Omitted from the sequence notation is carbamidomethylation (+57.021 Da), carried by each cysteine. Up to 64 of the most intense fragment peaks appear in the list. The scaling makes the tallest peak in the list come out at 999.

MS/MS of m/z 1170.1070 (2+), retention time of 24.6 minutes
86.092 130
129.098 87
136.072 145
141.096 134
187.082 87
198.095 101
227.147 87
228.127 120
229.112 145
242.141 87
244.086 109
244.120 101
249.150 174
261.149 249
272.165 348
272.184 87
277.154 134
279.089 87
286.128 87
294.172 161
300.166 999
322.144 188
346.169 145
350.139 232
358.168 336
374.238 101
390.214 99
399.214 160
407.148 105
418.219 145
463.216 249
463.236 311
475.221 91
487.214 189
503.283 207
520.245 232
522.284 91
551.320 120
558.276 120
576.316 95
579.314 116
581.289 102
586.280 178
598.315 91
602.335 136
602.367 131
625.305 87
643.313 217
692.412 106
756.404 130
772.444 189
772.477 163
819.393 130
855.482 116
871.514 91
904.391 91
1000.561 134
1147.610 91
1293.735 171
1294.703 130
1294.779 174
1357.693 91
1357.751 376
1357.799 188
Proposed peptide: IWYLQDYPLM[+15.9949]EVGIVELNK (prob. 99%)
Precursor mass error: +3.2 ppm
Explained intensity: 30%
Bond coverage: 11 of 18
Measured neutral mass: 2338.199 Da
Order not shown by the fragments: I1-W2, Q5-D6, P8-L9, G13-V15, L17-K19
Labelled peaks:
136.072,immonium Y
300.166,b2
374.238,y3
463.236,b3
503.283,y4
576.316,b4
772.444,y7
819.393,b6
871.514,y8
1000.561,y9
1147.610,y10
1293.735,y12-CH4SO
1357.751,y12

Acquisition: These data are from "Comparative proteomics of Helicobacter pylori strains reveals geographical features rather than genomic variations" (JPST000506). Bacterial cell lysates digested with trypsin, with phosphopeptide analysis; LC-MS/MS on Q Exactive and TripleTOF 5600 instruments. Recorded for this sample: organism: Helicobacter pylori. Digestion of the proteins employed trypsin.